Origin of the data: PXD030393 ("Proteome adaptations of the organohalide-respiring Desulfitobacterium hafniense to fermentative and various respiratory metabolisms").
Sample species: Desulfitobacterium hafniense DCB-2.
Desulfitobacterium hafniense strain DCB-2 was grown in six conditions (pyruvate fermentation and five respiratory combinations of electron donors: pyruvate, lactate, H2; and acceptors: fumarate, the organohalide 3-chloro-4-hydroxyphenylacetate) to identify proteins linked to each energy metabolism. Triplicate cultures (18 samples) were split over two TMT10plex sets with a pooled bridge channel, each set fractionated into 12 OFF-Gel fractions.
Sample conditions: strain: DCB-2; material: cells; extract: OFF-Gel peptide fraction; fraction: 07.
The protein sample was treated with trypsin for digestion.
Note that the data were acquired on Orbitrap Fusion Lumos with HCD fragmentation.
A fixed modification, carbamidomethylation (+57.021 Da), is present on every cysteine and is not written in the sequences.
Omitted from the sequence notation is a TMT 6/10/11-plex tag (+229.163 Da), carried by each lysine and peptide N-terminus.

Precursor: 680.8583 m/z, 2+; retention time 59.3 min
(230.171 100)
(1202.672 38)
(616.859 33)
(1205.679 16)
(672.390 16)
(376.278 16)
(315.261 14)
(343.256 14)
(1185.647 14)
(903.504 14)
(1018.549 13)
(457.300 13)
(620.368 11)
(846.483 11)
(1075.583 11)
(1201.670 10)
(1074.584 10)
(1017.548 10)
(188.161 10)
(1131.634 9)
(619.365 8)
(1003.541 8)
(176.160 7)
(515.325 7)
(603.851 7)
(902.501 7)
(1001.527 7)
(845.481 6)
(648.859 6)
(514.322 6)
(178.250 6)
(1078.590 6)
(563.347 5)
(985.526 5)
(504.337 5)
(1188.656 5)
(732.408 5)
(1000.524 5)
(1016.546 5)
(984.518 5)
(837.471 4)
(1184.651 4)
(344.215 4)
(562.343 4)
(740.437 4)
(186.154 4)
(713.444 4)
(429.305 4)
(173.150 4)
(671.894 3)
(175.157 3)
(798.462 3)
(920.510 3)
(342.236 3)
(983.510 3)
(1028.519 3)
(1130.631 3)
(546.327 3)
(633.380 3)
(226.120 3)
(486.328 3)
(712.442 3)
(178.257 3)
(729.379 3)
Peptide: M(ox)M(ox)GFEQK (confidence 0.90)
Mods: oxidation on M1 and oxidation on M2
Elemental formula: C53[13C]8H99N11[15N]2O17S2
Theoretical neutral mass: 1359.6932 Da
Mass error: +6.5 ppm
Explained intensity: 24%
Bonds covered: 4 of 6
Order not fixed by the main ion series: M1-M2, G3-F4
Fragment matches:
  230.17 tag ion
  376.28 y1
  648.86 p-CH4SO^2
  504.34 y2
  837.47 y5
  920.51 y6-CH4SO
  633.38 y3
  486.33 y2-H2O